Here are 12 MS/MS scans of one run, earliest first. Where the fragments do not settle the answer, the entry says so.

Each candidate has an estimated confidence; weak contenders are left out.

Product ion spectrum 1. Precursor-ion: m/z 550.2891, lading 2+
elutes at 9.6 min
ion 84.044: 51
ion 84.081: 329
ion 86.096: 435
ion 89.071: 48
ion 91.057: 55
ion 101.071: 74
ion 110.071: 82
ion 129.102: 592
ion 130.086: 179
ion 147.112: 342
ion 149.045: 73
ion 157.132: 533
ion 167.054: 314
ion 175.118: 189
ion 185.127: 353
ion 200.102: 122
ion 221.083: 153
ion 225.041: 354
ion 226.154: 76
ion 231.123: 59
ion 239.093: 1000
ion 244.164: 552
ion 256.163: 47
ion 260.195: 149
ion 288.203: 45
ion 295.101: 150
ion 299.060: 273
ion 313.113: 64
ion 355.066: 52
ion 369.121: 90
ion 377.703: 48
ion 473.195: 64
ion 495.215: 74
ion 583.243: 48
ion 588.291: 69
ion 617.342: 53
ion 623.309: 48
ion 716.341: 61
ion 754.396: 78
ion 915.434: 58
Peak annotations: 147.112 is y(1) +K, 260.195 is y(2) +I, 617.342 is y(5) +DLE, 754.396 is y(6) +H, 377.703 is y(6)^2+, 129.102 is y(1)-H2O, 130.086 is y(1)-NH3, 84.044 is E-H2O immonium, 84.081 is K-NH3 immonium, 86.096 is L/I immonium, 110.071 is H immonium
Leading candidate: TDKHDLEIK selected as M+1
Estimated confidence: 0.75
Also possible: nothing close

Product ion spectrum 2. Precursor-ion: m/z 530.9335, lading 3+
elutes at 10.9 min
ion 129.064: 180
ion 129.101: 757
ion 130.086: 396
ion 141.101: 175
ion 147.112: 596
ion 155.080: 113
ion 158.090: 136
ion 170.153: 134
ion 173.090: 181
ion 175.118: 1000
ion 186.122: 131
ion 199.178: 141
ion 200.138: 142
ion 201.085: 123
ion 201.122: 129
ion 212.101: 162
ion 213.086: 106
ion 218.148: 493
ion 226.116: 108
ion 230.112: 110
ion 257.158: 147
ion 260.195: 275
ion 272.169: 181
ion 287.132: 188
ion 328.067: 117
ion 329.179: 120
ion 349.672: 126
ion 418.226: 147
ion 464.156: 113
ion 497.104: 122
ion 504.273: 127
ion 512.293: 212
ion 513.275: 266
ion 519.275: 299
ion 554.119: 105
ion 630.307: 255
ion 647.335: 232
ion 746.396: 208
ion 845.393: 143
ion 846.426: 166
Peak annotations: 147.112 is y(1) +K, 218.148 is y(2) +A, 418.226 is y(4) +AE, 519.275 is y(5) +T, 647.335 is y(6) +Q, 746.396 is y(7) +V, 186.122 is b(1) +(cam)-K, 257.158 is b(2) +A, 845.393 is b(7), 129.101 is y(1)-H2O, 130.086 is y(1)-NH3, 200.138 is y(2)-H2O, 201.122 is y(2)-NH3, 329.179 is y(3)-H2O, 630.307 is y(6)-NH3, 349.672 is b(6)-H2O^2+
Leading candidate: (cam)-KAETQTEVQTAEAK
Estimated confidence: 0.55
Also possible: K(cam)AETQTEVQTAEAK - 0.15
The site of the modification is ambiguous.

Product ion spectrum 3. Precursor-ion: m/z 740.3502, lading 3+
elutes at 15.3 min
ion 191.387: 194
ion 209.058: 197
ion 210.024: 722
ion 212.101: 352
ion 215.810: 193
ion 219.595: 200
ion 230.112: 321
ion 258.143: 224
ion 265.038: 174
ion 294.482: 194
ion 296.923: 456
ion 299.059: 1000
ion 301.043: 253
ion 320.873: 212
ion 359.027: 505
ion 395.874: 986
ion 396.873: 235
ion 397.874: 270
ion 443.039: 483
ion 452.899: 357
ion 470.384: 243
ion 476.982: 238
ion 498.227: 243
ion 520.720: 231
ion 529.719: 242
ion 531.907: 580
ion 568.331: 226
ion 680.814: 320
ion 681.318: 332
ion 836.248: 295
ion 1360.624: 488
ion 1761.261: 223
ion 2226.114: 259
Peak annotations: 1360.624 is y(14), 680.814 is y(14)^2+, 230.112 is b(3) +AAS, 258.143 is y(2)-H2O, 212.101 is b(3)-H2O, 681.318 is y(14)^2+ iso1
Leading candidate: AASATGAQGAAPGGNGAGETKTDEK selected as M+2
Estimated confidence: 0.60
Also possible: nothing close

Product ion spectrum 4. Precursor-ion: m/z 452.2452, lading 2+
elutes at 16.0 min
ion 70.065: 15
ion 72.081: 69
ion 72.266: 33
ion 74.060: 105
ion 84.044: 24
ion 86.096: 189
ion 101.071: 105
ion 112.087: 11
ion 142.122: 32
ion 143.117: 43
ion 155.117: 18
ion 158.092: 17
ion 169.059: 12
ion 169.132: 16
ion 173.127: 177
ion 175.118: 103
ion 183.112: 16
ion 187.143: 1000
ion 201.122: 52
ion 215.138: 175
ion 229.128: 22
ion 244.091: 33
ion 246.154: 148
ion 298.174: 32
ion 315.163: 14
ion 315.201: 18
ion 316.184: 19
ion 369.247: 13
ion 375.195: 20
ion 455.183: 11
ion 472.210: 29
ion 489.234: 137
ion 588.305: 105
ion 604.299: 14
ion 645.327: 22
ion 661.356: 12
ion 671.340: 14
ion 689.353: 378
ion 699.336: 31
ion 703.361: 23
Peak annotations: 175.118 is y(1) +R, 246.154 is y(2) +A, 375.195 is y(3) +E, 489.234 is y(4) +N, 588.305 is y(5) +V, 689.353 is y(6) +T, 215.138 is b(2) +TL, 316.184 is b(3) +T, 158.092 is y(1)-NH3, 229.128 is y(2)-NH3, 472.210 is y(4)-NH3, 671.340 is y(6)-H2O, 298.174 is b(3)-H2O, 74.060 is a(1), 187.143 is a(2), 173.127 is internal-TV-CO, 183.112 is internal-TV-H2O, 201.122 is internal-TV, 244.091 is internal-NE, 315.163 is internal-TVN, 72.081 is V immonium, 84.044 is E-H2O immonium, 86.096 is L/I immonium, 112.087 is R-NH3 immonium
Leading candidate: TLTVNEAR
Estimated confidence: 0.99
Also possible: nothing close

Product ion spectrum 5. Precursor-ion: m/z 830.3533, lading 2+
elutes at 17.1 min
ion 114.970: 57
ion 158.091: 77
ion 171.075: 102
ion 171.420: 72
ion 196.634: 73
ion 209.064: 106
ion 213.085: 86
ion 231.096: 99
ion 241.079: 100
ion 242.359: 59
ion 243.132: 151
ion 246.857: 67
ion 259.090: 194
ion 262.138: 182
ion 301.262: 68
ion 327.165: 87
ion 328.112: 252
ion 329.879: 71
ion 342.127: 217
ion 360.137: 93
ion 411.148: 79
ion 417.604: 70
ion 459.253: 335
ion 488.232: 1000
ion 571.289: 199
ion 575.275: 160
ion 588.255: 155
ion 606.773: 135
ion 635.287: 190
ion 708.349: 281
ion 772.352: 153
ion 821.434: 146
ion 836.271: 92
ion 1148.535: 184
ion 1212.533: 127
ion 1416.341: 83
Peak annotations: 635.287 is y(6), 772.352 is y(7) +H, 1212.533 is y(11), 606.773 is y(11)^2+, 259.090 is b(2) +EE, 360.137 is b(3) +T, 158.091 is y(1)-NH3, 571.289 is y(6)-CH4SO, 708.349 is y(7)-CH4SO, 821.434 is y(8)-CH4SO, 1148.535 is y(11)-CH4SO, 241.079 is b(2)-H2O, 342.127 is b(3)-H2O, 231.096 is a(2), 328.112 is internal-PDD
Leading candidate: EETSPDDIHGM(ox)NAAR selected as M+1
Estimated confidence: 0.90
Also possible: nothing close

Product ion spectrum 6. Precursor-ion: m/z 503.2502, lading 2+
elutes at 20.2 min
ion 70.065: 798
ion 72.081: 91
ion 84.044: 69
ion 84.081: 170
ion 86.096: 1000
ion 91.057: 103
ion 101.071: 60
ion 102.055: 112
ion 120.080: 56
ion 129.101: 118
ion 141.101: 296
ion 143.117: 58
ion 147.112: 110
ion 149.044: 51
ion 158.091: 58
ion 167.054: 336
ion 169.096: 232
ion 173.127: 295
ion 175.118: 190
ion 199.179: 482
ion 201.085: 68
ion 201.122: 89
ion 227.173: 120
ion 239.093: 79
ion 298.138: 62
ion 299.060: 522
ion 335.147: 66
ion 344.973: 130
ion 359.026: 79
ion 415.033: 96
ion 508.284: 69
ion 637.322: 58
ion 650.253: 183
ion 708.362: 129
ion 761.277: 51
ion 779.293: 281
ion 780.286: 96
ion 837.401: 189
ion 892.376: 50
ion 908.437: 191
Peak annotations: 175.118 is y(1) +R, 508.284 is y(4) +AVY, 637.322 is y(5) +E, 708.362 is y(6) +A, 837.401 is y(7) +E, 908.437 is y(8) +A, 169.096 is b(2) +PA, 298.138 is b(3) +E, 158.091 is y(1)-NH3, 141.101 is a(2), 70.065 is P immonium, 72.081 is V immonium, 84.044 is E-H2O immonium, 102.055 is E immonium
Leading candidate: PAEAEAVYR
Estimated confidence: 0.99
Also possible: nothing close

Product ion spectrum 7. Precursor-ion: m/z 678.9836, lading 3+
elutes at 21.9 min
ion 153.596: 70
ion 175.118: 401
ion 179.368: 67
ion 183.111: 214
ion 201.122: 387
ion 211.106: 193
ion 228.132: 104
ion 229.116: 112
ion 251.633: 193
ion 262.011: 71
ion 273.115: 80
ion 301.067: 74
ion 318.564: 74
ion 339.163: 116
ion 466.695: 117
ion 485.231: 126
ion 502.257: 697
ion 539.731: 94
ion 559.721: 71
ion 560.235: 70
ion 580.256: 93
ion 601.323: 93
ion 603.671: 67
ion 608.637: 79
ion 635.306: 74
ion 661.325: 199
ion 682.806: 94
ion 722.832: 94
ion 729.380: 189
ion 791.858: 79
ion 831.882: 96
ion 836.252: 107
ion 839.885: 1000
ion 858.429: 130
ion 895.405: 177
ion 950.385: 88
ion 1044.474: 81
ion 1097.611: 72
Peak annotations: 175.118 is y(1) +R, 502.257 is y(4) +PTE, 251.633 is y(4)^2+, 601.323 is y(5) +V, 729.380 is y(7) +GA, 858.429 is y(8) +E, 722.832 is y(13)^2+, 839.885 is y(15)^2+ +PH, 229.116 is b(2) +EV, 485.231 is y(4)-NH3, 895.405 is y(16)-NH3^2+, 211.106 is b(2)-H2O, 339.163 is b(3)-H2O, 580.256 is b(10)-H2O^2+, 201.122 is a(2), 228.132 is internal-VQ
Leading candidate: EVQPHRDEGEEGAVPTER
Estimated confidence: 0.90
Also possible: nothing close

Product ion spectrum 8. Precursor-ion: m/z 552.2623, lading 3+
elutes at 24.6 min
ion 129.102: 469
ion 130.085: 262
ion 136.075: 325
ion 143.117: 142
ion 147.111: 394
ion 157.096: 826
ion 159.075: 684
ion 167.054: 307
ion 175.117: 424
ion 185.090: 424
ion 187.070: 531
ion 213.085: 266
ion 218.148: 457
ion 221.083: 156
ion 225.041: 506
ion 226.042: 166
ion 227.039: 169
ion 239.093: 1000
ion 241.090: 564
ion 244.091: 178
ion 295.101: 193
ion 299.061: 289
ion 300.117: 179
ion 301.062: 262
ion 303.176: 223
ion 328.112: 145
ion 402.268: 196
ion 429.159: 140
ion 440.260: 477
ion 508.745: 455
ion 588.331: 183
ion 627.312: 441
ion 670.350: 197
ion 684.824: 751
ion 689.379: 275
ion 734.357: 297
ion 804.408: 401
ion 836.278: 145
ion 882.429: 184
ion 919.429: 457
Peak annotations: 175.117 is y(1) +R, 440.260 is y(4) +PPA, 670.350 is y(6) +TE, 882.429 is y(8) +PD, 627.312 is y(11)^2+ +QSR, 684.824 is y(12)^2+ +D, 734.357 is y(13)^2+ +V, 187.070 is b(2) +DA, 159.075 is a(2)
Leading candidate: DAVDQSRPDTEPPAR selected as M+1
Estimated confidence: 0.99
Also possible: nothing close

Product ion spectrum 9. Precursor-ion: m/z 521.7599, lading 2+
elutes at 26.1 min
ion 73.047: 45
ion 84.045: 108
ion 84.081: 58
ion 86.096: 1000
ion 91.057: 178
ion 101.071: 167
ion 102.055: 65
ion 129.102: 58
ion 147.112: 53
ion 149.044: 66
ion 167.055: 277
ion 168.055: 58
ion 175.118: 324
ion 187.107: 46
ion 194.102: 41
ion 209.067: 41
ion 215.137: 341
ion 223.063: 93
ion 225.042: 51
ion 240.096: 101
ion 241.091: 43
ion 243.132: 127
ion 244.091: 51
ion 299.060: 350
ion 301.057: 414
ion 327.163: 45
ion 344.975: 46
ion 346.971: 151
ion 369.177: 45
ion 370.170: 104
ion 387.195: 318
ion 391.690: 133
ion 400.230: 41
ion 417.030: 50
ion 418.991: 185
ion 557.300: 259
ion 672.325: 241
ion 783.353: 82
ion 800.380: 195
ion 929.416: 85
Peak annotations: 175.118 is y(1) +R, 387.195 is y(3) +PD, 557.300 is y(5) +GL, 672.325 is y(6) +N(deam), 800.380 is y(7) +Q, 929.416 is y(8) +E, 243.132 is b(2) +IE, 370.170 is y(3)-NH3, 783.353 is y(7)-NH3, 391.690 is y(7)-H2O^2+, 215.137 is a(2), 244.091 is internal-QN(deam), 84.045 is E-H2O immonium, 86.096 is L/I immonium, 101.071 is Q immonium, 102.055 is E immonium
Leading candidate: IEQN(deam)GLPDR
Estimated confidence: 0.99
Also possible: nothing close

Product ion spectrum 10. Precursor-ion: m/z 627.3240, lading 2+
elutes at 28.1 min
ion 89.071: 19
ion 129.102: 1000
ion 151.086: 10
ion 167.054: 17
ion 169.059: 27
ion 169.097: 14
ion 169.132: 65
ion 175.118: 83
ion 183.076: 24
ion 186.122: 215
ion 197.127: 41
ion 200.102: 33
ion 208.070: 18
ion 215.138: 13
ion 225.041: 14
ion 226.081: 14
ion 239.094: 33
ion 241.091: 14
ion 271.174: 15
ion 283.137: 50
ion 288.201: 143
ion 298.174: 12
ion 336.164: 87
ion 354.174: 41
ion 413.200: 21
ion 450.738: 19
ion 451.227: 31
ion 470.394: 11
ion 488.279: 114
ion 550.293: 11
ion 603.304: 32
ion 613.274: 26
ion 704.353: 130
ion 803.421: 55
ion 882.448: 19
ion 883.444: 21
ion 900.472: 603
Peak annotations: 175.118 is y(1) +R, 288.201 is y(2) +I, 488.279 is y(4) +AE, 603.304 is y(5) +D, 704.353 is y(6) +T, 803.421 is y(7) +V, 900.472 is y(8) +P, 450.738 is y(8)^2+, 169.059 is b(2) +AN(-nh3), 226.081 is b(3) +G, 354.174 is b(4) +K, 451.227 is b(5) +P, 550.293 is b(6) +V, 271.174 is y(2)-NH3, 883.444 is y(8)-NH3, 208.070 is b(3)-H2O, 336.164 is b(4)-H2O, 169.132 is internal-PV-CO, 186.122 is internal-GK, 197.127 is internal-PV, 283.137 is internal-N(-nh3)GK, 298.174 is internal-PVT, 413.200 is internal-PVTD, 613.274 is internal-PVTDAE
Leading candidate: AN(-nh3)GKPVTDAEIR
Estimated confidence: 0.75
Also possible: nothing close

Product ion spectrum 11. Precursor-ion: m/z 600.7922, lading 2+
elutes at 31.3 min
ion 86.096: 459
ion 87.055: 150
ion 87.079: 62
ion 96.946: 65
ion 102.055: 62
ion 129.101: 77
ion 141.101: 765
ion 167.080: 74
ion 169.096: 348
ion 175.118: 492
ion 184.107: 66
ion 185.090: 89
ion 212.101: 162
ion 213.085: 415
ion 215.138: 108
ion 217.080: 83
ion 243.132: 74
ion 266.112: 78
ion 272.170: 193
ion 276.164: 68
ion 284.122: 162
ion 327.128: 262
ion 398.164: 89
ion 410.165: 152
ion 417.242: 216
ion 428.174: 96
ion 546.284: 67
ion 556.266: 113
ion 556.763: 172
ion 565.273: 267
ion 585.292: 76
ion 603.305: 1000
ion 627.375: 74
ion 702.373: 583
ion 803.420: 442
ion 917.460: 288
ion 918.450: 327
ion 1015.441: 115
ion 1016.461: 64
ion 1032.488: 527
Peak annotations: 175.118 is y(1) +R, 417.242 is y(3) +LE, 546.284 is y(4) +E, 603.305 is y(5) +G, 702.373 is y(6) +V, 803.420 is y(7) +T, 917.460 is y(8) +N, 1032.488 is y(9) +N(deam), 565.273 is y(10)^2+ +P, 169.096 is b(2) +AP, 284.122 is b(3) +N(deam), 398.164 is b(4) +N, 585.292 is y(5)-H2O, 556.266 is y(10)-H2O^2+, 556.763 is y(10)-NH3^2+, 266.112 is b(3)-H2O, 141.101 is a(2), 185.090 is internal-PN(deam)-CO, 213.085 is internal-PN(deam), 215.138 is internal-EL-CO, 243.132 is internal-EL, 327.128 is internal-PN(deam)N, 428.174 is internal-PN(deam)NT, 86.096 is L/I immonium, 87.055 is N immonium, 102.055 is E immonium
Leading candidate: APN(deam)NTVGELER
Estimated confidence: 0.95
Also possible: nothing close

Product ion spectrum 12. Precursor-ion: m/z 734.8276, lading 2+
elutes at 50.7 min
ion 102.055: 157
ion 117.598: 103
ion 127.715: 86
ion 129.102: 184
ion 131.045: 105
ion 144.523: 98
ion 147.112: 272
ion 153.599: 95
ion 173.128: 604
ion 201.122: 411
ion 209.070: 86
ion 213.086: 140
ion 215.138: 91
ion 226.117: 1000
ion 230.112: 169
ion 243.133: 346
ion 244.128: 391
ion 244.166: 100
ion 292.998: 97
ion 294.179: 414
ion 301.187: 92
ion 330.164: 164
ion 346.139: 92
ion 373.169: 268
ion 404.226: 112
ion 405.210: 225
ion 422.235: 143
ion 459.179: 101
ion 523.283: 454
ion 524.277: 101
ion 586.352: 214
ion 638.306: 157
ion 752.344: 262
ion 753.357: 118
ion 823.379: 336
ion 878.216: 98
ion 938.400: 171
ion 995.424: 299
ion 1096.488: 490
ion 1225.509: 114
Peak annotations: 147.112 is y(1) +K, 294.179 is y(2) +F, 422.235 is y(3) +Q, 523.283 is y(4) +T, 638.306 is y(5) +D, 752.344 is y(6) +N, 823.379 is y(7) +A, 938.400 is y(8) +D, 995.424 is y(9) +G, 1096.488 is y(10) +T, 1225.509 is y(11) +E, 131.045 is b(1) +(carb)-S, 244.128 is b(2) +L, 373.169 is b(3) +E, 129.102 is y(1)-H2O, 404.226 is y(3)-H2O, 405.210 is y(3)-NH3, 226.117 is b(2)-H2O, 215.138 is internal-LE-CO, 230.112 is internal-TQ, 243.133 is internal-LE, 459.179 is internal-NDTQ, 102.055 is E immonium
Leading candidate: (carb)-SLETGDANDTQFK
Estimated confidence: 0.90
Also possible: nothing close

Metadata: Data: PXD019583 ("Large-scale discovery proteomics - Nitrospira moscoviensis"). Taxonomy: Nitrospira moscoviensis. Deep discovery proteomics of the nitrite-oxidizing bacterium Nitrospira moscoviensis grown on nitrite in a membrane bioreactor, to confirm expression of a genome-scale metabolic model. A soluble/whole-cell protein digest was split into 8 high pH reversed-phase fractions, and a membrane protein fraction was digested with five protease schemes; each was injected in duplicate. The peptides come from proteins digested with trypsin. Mass spectrometer: Q Exactive.